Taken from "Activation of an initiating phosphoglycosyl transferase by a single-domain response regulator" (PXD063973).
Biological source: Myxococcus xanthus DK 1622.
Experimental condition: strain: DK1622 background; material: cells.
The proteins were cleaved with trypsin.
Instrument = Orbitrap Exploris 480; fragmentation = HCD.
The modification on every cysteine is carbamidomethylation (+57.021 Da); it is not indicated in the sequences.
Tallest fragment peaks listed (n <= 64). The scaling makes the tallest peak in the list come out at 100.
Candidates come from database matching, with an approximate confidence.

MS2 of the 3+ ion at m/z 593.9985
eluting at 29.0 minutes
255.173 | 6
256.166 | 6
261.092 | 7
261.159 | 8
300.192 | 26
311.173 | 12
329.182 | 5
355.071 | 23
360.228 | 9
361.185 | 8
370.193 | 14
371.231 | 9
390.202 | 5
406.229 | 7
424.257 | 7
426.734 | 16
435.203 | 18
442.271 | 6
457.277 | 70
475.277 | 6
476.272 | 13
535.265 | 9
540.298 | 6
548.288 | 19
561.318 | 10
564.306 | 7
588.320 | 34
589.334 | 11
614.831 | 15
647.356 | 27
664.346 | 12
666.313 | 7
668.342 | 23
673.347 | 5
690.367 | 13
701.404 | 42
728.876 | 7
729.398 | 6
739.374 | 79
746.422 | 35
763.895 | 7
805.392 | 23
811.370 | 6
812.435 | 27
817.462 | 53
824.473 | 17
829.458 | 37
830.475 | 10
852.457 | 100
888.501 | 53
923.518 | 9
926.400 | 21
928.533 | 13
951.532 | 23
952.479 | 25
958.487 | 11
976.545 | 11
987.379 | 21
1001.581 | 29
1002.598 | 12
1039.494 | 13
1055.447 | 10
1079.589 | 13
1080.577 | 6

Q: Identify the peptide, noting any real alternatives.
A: LRPADDALVQLMPNVK (confidence 0.99)

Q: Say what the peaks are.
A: 311.173 = internal PNV; 360.228 = y3; 361.185 = b7-H2O++; 370.193 = b7++; 426.734 = b8++; 457.277 = y4; 476.272 = b9++; 540.298 = b10++; 588.320 = y5; 668.342 = b6; 701.404 = y6; 739.374 = b7; 812.435 = y7-NH3; 829.458 = y7; 852.457 = b8; 928.533 = y8; 951.532 = b9; 1079.589 = b10

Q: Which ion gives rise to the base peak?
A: The peak at m/z 852.457 is b8: the first 8 residues (LRPADDAL), charge 1+.